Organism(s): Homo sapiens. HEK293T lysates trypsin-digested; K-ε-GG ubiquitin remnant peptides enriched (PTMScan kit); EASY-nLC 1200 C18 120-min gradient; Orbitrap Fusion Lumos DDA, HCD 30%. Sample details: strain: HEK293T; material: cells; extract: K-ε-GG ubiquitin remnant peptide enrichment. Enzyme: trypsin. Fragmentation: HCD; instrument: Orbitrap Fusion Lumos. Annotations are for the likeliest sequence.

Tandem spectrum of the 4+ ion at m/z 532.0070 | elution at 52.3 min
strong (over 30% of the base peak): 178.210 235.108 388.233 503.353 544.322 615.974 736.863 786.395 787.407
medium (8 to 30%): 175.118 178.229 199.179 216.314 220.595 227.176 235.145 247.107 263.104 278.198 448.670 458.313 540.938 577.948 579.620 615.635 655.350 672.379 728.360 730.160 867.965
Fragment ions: y1 = 175.118 | a2 = 235.108 | b2 = 263.104 | y3 = 388.233 | y5 = 544.322 | y6-NH3 = 655.350 | y6 = 672.379 | y12-NH3++ = 728.360 | y12++ = 736.863 | y13++ = 786.395 | y7 = 787.407
Match: DFQYVDRDGK(gg)DQGVNVR [99%]
Error: +0.2 ppm | From protein: Epsin-1 (EPN1, Q9Y6I3) | Measured neutral mass: 2123.999 Da | Order not shown by the fragments: D1-F2, Q3-Y4, D6-K10, G13-V14, N15-V16